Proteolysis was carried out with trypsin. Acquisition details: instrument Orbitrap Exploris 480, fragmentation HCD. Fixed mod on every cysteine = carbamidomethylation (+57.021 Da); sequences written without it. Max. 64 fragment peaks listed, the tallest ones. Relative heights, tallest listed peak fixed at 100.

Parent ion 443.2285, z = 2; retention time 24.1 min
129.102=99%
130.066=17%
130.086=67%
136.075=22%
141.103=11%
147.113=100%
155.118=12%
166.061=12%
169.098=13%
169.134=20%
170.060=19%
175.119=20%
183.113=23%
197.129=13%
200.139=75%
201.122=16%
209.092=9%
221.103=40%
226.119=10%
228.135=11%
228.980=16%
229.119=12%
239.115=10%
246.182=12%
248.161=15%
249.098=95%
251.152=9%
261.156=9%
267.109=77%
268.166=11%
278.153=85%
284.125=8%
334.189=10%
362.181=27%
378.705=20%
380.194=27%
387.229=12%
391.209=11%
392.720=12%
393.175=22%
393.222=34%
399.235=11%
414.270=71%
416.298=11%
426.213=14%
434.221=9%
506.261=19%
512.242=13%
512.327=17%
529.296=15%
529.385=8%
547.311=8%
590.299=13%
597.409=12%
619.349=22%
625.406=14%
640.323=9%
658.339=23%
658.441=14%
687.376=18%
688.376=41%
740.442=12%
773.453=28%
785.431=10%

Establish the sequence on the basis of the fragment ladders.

The precursor has m/z 443.2285 and charge 2+, which gives a neutral mass of 884.442 Da.

y series, read from the C-terminus, starting from water plus a proton (19.018):
y1 147.113: +128.095 = K
y2 278.153: +131.040 = M
y3 393.175: +115.022 = a gap consistent with D
y4 506.261: +113.086 = L/I
y5 619.349: +113.088 = L/I
Between the last y ion and the whole peptide (MH+): 266.10 = a gap (could be E + H, in either order)

b ladder (N-terminus first), start = proton (1.007):
b2 267.109: +266.102 = a gap (could be E + H, in either order)
b3 380.194: +113.085 = L/I

These steps get as far as <gap 266.102>LL<gap 115.022>MK, leaving the gaps open. L is written for L/I.

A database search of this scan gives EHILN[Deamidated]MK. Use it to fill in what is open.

266.102: EH, 266.102 by calculation
115.022: N[Deamidated], 115.027 by calculation
Calculated mass 884.443 Da; observed 884.442 Da.

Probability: 0.99
Ions assigned:
y1-18 129.10
y1-17 130.09
y1 147.11
a2 239.12
b2-18 249.10
b2 267.11
y2 278.15
b3-18 362.18
y6^2 378.71
b3 380.19
y3 393.18
p-18^2 434.22
y4 506.26
b5-18 590.30
y5 619.35